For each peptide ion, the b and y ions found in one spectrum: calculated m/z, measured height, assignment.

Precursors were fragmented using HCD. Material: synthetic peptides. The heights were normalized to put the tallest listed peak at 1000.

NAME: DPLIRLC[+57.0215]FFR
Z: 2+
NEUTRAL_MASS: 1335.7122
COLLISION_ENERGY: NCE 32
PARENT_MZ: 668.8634
idx  peak_mz  I  Ion
1  175.119  40  y1
2  326.171  10  b3
3  611.350  1000  y9++
4  742.370  20  y5
//

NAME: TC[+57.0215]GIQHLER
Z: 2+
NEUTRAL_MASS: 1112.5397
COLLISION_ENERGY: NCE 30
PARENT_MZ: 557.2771
idx  peak_mz  I  Ion
1  175.119  170  y1
2  262.086  300  b2
3  304.162  130  y2
4  319.107  300  b3
5  341.685  20  y5++
6  398.227  10  y6++
7  417.246  160  y3
8  426.738  210  y7++
9  432.191  70  b4
10  506.753  440  y8++
11  554.305  400  y4
12  682.363  510  y5
13  697.309  50  b6
14  795.447  130  y6
15  810.393  40  b7
16  852.469  1000  y7
17  939.435  50  b8
18  1012.499  50  y8
//

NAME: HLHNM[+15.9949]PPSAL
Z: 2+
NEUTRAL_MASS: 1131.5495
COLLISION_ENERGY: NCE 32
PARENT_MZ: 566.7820
idx  peak_mz  I  Ion
1  132.102  150  y1
2  203.139  130  y2
3  251.150  160  b2
4  290.171  40  y3
5  325.147  820  b5++
6  373.674  410  b6++
7  387.224  230  y4
8  388.209  90  b3
9  422.200  80  b7++
10  465.716  190  b8++
11  484.277  820  y5
12  501.235  130  b9++
13  502.252  240  b4
14  649.287  1000  b5
15  746.340  100  b6
16  930.425  40  b8
17  1001.462  90  b9
//

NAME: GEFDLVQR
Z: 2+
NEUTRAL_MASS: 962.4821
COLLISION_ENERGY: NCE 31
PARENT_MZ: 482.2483
idx  peak_mz  I  Ion
1  175.119  230  y1
2  187.071  400  b2
3  258.169  20  y4++
4  303.178  300  y2
5  334.140  40  b3
6  389.216  40  y6++
7  402.246  580  y3
8  449.167  40  b4
9  515.330  870  y4
10  562.251  20  b5
11  630.357  1000  y5
12  777.425  1000  y6
//

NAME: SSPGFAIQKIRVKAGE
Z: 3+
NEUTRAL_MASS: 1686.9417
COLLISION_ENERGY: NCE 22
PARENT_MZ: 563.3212
idx  peak_mz  I  Ion
1  175.071  571  b2
2  606.875  143  y11++
3  708.920  143  y13++
4  757.446  1000  y14++
//

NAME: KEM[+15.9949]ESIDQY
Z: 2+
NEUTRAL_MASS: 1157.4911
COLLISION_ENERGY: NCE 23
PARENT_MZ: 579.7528
idx  peak_mz  I  Ion
1  182.081  700  y1
2  258.145  20  b2
3  310.140  210  y2
4  367.673  30  b6++
5  405.180  110  b3
6  425.187  360  b7++
7  489.216  190  b8++
8  534.223  150  b4
9  538.251  30  y4
10  621.255  210  b5
11  625.283  30  y5
12  734.339  1000  b6
13  754.325  20  y6
14  849.366  740  b7
15  977.424  750  b8
//